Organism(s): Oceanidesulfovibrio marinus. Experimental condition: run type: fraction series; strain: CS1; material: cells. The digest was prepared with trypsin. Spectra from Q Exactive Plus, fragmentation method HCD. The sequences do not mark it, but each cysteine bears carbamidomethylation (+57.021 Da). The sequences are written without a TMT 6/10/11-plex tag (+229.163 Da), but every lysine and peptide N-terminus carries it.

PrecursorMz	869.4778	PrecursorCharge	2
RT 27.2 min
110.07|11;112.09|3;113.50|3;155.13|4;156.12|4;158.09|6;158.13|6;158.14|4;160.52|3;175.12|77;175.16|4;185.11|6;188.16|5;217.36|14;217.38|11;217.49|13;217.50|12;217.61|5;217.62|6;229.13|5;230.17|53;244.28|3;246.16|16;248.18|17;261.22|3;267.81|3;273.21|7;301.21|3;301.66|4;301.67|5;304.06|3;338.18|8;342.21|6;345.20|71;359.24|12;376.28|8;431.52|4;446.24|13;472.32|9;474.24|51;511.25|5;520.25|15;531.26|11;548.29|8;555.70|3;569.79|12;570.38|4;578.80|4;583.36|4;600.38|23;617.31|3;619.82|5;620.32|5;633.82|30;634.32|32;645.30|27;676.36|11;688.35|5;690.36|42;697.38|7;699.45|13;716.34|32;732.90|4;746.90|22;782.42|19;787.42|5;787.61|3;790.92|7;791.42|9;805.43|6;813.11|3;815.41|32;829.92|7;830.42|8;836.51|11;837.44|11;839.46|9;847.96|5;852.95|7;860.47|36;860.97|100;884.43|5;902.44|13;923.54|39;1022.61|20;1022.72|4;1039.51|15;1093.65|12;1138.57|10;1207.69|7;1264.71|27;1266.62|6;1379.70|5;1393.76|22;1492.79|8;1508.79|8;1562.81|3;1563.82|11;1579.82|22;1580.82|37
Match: DEGNAVSHVQLLAR 99%
Modifications: only the fixed ones; Mass error: +2.2 ppm; Intensity explained: 74%; Bonds covered: 13 of 13; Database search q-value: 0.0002; Order taken from the database: none
Fragment annotation: [(110.07, "immonium H"), (112.09, "immonium R-NH3"), (158.09, "y1-NH3"), (175.12, "y1"), (229.13, "y2-NH3"), (230.17, "cleaved tag"), (246.16, "y2"), (342.21, "y3-NH3"), (345.20, "b1"), (359.24, "y3"), (446.24, "a2"), (472.32, "y4"), (474.24, "b2"), (511.25, "b8-H2O++"), (520.25, "b8++"), (531.26, "b3"), (569.79, "b9++"), (583.36, "y5-NH3"), (600.38, "y5"), (617.31, "a4"), (633.82, "b10++"), (634.32, "b10++ M+1"), (645.30, "b4"), (688.35, "a5"), (690.36, "b11++"), (697.38, "y13++"), (699.45, "y6"), (716.34, "b5"), (746.90, "b12++"), (782.42, "b13++"), (787.42, "a6"), (815.41, "b6"), (836.51, "y7"), (860.47, "parent-H2O++"), (860.97, "parent-NH3++"), (884.43, "b7-H2O"), (902.44, "b7"), (923.54, "y8"), (1022.61, "y9"), (1039.51, "b8"), (1093.65, "y10"), (1138.57, "b9"), (1207.69, "y11"), (1264.71, "y12"), (1266.62, "b10"), (1379.70, "b11"), (1393.76, "y13"), (1492.79, "b12"), (1563.82, "b13")]